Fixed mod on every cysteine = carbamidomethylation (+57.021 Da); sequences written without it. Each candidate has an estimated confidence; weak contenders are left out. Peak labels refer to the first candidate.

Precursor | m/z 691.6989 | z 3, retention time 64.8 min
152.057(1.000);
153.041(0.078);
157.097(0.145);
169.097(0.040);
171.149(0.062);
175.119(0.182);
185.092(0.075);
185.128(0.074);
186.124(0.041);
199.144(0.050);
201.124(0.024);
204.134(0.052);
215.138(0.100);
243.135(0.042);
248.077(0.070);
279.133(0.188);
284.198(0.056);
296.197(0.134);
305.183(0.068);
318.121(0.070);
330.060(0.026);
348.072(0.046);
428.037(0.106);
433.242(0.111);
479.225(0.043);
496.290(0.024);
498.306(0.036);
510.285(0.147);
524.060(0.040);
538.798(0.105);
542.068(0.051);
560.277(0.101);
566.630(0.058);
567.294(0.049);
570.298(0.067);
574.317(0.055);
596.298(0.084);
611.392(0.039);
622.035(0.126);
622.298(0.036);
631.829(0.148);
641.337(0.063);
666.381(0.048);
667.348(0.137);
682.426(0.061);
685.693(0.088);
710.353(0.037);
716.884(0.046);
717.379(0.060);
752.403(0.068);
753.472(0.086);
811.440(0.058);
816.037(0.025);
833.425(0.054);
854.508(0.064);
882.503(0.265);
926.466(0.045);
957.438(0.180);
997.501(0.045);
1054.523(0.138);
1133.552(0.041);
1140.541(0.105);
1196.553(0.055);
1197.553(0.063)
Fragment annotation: [(186.124, "y2-18"), (204.134, "y2"), (305.183, "y3"), (433.242, "y5"), (498.306, "b4"), (510.285, "b9^2"), (538.798, "b10^2"), (570.298, "y6"), (574.317, "b11^2"), (596.298, "y13^2"), (611.392, "b5"), (631.829, "b12^2"), (641.337, "y7"), (667.348, "b13^2"), (682.426, "b6"), (685.693, "p-18^3"), (716.884, "b14^2"), (752.403, "b15^2"), (753.472, "b7"), (811.440, "y9"), (854.508, "a8"), (882.503, "b8"), (926.466, "y10"), (997.501, "y11"), (1054.523, "y12")]
Leading candidate: RLVEIAAEHGADAVAHGATGK (confident, 99%)
Modified residues: none
Chemical formula: C88H145N29O29
Calculated mass: 2072.0763 Da
Mass error: -0.7 ppm
Backbone bonds with an ion: 15 of 20
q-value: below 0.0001
Residues whose order the peaks leave open: R1-E4, G17-A18, G20-K21

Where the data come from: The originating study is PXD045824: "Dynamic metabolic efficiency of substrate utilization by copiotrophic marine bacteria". The study's record names Alteromonas macleodii and Ruegeria pomeroyi DSS-3. The protein sample was treated with trypsin for digestion. Instrument: Orbitrap Fusion.